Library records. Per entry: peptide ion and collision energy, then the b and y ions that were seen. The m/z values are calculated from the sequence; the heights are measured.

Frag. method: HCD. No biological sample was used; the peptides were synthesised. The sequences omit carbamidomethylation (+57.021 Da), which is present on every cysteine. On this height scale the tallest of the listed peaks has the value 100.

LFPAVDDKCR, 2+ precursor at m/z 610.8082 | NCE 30
960.46 : 28 = y8
863.40 : 7 = y7
792.37 : 11 = y6
693.30 : 9 = y5
578.27 : 4 = y4
554.27 : 10 = y9^2
480.73 : 100 = y8^2
463.24 : 4 = y3
432.21 : 5 = y7^2
396.69 : 3 = y6^2
261.16 : 5 = b2
175.12 : 1 = y1

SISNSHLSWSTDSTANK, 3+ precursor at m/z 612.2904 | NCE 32
1346.63 : 4 = y12
1209.57 : 29 = y11
1099.52 : 2 = b10
1096.49 : 51 = y10
1012.48 : 2 = b9
1009.46 : 24 = y9
874.42 : 2 = y16^2
826.41 : 8 = b8
823.38 : 45 = y8
817.87 : 100 = y15^2
774.36 : 8 = y14^2
739.37 : 5 = b7
736.35 : 30 = y7
717.34 : 13 = y13^2
673.82 : 16 = y12^2
635.30 : 27 = y6
626.29 : 21 = b6
520.27 : 35 = y5
433.24 : 11 = y4
368.68 : 2 = y7^2
332.19 : 16 = y3
288.16 : 3 = b3
261.16 : 24 = y2
201.12 : 46 = b2
147.11 : 11 = y1

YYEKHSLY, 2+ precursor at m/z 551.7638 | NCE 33
939.46 : 74 = y7
921.45 : 30 = b7
808.36 : 56 = b6
776.39 : 100 = y6
721.33 : 7 = b5
647.35 : 42 = y5
584.27 : 4 = b4
519.26 : 71 = y4
470.23 : 54 = y7^2
461.23 : 36 = b7^2
456.18 : 11 = b3
404.68 : 51 = b6^2
388.70 : 3 = y6^2
361.17 : 9 = b5^2
327.13 : 48 = b2
295.17 : 22 = y2
182.08 : 70 = y1

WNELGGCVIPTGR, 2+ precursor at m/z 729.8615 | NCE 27
1284.60 : 2 = b12
1272.64 : 5 = y12
1158.59 : 18 = y11
1029.55 : 26 = y10
916.47 : 62 = y9
859.45 : 16 = y8
802.42 : 7 = y7
657.30 : 2 = b6
642.39 : 8 = y6
636.82 : 1 = y12^2
600.28 : 2 = b5
579.80 : 3 = y11^2
543.32 : 13 = y5
543.26 : 5 = b4
430.24 : 100 = y4
430.17 : 29 = b3
333.19 : 3 = y3
301.13 : 19 = b2
232.14 : 3 = y2
175.12 : 5 = y1

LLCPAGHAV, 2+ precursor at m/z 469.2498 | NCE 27
824.41 : 5 = y8
711.32 : 65 = y7
551.29 : 100 = y6
454.24 : 8 = y5
412.71 : 3 = y8^2
387.21 : 28 = b3
383.20 : 9 = y4
375.19 : 1 = b7^2
356.17 : 68 = y7^2
326.18 : 5 = y3
276.15 : 4 = y6^2
227.18 : 31 = b2
189.12 : 3 = y2

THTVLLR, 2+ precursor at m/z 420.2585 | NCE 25
601.40 : 100 = y5
552.31 : 1 = b5
500.36 : 18 = y4
401.29 : 6 = y3
369.73 : 26 = y6^2
340.16 : 7 = b3
239.11 : 63 = b2
175.12 : 7 = y1

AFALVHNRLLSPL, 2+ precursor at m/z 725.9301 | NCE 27
1222.71 : 26 = b11
1161.71 : 6 = y10
1135.67 : 28 = b10
1048.63 : 21 = y9
1022.59 : 5 = b9
949.56 : 60 = y8
909.51 : 6 = b8
812.50 : 22 = y7
698.46 : 4 = y6
660.38 : 7 = b12^2
639.36 : 11 = b6
616.88 : 14 = y11^2
611.86 : 56 = b11^2
581.36 : 12 = y10^2
568.34 : 23 = b10^2
524.82 : 7 = y9^2
511.80 : 14 = b9^2
502.30 : 9 = b5
475.28 : 13 = y8^2
455.26 : 8 = b8^2
403.23 : 23 = b4
316.19 : 32 = y3
290.15 : 35 = b3
229.15 : 100 = y2
219.11 : 13 = b2
132.10 : 16 = y1

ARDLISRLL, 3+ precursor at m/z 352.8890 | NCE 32
601.40 : 9 = y5
569.34 : 1 = b5
488.32 : 100 = y4
456.26 : 50 = b4
406.74 : 3 = b7^2
401.29 : 4 = y3
343.17 : 87 = b3
245.19 : 5 = y2
228.15 : 5 = b2
172.09 : 2 = b3^2
132.10 : 2 = y1

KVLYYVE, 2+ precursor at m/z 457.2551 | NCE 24
766.45 : 53 = b6
667.38 : 72 = b5
573.26 : 3 = y4
504.32 : 16 = b4
410.19 : 5 = y3
383.73 : 1 = b6^2
341.25 : 8 = b3
247.13 : 27 = y2
228.17 : 2 = b2
148.06 : 100 = y1

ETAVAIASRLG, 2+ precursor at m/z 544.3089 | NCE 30
899.49 : 3 = b9
857.52 : 19 = y9
786.48 : 23 = y8
687.41 : 100 = y7
616.38 : 55 = y6
585.32 : 2 = b6
503.29 : 54 = y5
472.24 : 7 = b5
432.26 : 15 = y4
401.20 : 8 = b4
345.22 : 4 = y3
308.69 : 1 = y6^2
302.13 : 25 = b3
231.10 : 7 = b2
189.12 : 6 = y2

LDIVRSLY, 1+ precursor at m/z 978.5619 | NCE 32
865.48 : 1 = y7
797.49 : 8 = b7
750.45 : 100 = y6
684.40 : 7 = b6
637.37 : 3 = y5
597.37 : 16 = b5
538.30 : 4 = y4
441.27 : 4 = b4
342.20 : 14 = b3
229.12 : 4 = b2